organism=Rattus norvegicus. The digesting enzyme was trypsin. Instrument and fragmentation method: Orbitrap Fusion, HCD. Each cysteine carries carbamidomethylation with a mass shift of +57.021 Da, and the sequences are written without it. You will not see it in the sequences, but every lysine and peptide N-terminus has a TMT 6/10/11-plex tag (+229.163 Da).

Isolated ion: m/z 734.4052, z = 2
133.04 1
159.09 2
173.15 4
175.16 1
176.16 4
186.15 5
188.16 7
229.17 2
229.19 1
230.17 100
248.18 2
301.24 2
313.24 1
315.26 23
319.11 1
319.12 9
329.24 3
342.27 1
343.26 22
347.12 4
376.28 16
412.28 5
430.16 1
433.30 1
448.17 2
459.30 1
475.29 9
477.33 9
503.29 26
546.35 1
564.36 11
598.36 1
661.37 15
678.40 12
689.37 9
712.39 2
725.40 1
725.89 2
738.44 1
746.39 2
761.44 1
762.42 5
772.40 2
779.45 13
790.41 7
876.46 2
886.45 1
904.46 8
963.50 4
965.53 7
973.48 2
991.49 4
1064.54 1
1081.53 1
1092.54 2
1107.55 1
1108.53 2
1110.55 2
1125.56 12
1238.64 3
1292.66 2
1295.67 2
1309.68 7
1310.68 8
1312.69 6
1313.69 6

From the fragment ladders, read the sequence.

At charge 2+, a precursor m/z of 734.4052 gives a neutral mass of 1466.796 Da.

Starting from water plus a proton (19.018), the y series reads from the C-terminus:
y1 376.28: +357.26 = K(+229.16)
y2 477.33: +101.05 = T
y3 564.36: +87.03 = S
y4 678.40: +114.04 = N
y5 779.45: +101.05 = T
y6 965.53: +186.08 = W
y7 1125.56: +160.03 = C(+57.02)
Beyond the last y ion, up to the whole peptide (MH+): 342.24 = L/I with the terminal +229.16

b fragments, read from the N-terminus, starting with one proton (1.007):
b1 343.26: +342.25 = L/I with the terminal +229.16
b2 503.29: +160.03 = C(+57.02)
b3 689.37: +186.08 = W
b4 790.41: +101.04 = T
b5 904.46: +114.05 = N
b6 991.49: +87.03 = S
b7 1092.54: +101.05 = T
Step from the last b ion to MH+ less water: 357.25 = K(+229.16)

The matching peptide is ICWTNSTK; 1466.796 Da is its calculated mass. Note that the steps do not separate L from I.

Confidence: confident, 99%
Peak identities:
376.28: y1 +K
477.33: y2 +T
564.36: y3 +S
678.40: y4 +N
779.45: y5 +T
965.53: y6 +W
1125.56: y7 +C
343.26: b1 +I
503.29: b2 +C
689.37: b3 +W
790.41: b4 +T
904.46: b5 +N
991.49: b6 +S
1092.54: b7 +T
546.35: y3-H2O
761.44: y5-H2O
762.42: y5-NH3
1107.55: y7-H2O
1108.53: y7-NH3
772.40: b4-H2O
886.45: b5-H2O
973.48: b6-H2O
315.26: a1
475.29: a2
661.37: a3
876.46: a5
963.50: a6
1064.54: a7
725.40: parent-H2O++
725.89: parent-NH3++
319.12: internal-CW-CO
347.12: internal-CW
430.16: internal-CWT-H2O
448.17: internal-CWT
133.04: immonium C(cam)
159.09: immonium W
230.17: tag ion